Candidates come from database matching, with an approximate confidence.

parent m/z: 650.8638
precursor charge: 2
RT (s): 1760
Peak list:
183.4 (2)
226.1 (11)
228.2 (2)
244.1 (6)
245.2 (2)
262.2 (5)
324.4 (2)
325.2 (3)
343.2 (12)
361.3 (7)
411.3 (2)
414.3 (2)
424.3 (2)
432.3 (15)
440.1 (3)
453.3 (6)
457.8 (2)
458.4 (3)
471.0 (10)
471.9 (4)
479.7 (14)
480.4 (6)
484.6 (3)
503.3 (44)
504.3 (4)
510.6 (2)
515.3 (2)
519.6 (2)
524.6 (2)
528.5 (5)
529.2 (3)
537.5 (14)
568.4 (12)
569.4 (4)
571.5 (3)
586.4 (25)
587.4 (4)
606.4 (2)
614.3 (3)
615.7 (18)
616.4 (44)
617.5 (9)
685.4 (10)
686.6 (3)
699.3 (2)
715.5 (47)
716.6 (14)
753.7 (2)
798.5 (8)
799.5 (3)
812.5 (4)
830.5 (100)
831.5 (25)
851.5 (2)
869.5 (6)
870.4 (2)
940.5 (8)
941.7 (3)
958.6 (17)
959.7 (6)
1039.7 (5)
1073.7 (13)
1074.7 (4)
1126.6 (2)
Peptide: AGVDKDVLAAVSR, probability 0.99
PTMs: none | Mass error: -1.2 ppm | Bonds covered: 11 of 12 | From protein: Uncharacterized protein (MXAN_5685, Q1D0K0) | Order not fixed by the main ion series: G2-V3
Matched peaks:
mz,ion
228.2,b3
244.1,y2-H2O
262.2,y2
325.2,b4-H2O
343.2,b4
361.3,y3
414.3,y4-H2O
432.3,y4
453.3,b5-H2O
471.0,b10++ or y9-H2O++
479.7,y9++
503.3,y5
504.3,y5 isotope
537.5,y10++
568.4,b6-H2O
586.4,b6
587.4,b6 isotope
615.7,y12++
616.4,y6
617.5,y6 isotope
685.4,b7
686.6,b7 isotope
715.5,y7
716.6,y7 isotope
798.5,b8
799.5,b8 isotope
812.5,y8-H2O
830.5,y8
831.5,y8 isotope
851.5,b9-H2O
869.5,b9
870.4,b9 isotope
940.5,b10
958.6,y9
959.7,y9 isotope
1039.7,b11
1073.7,y10
1074.7,y10 isotope
1126.6,b12

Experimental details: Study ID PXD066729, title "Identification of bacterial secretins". Sample details: material: cell envelope. The sample was digested using trypsin. Setup: LTQ Orbitrap Elite, CID. Fragment m/z values are accurate only to about 0.5.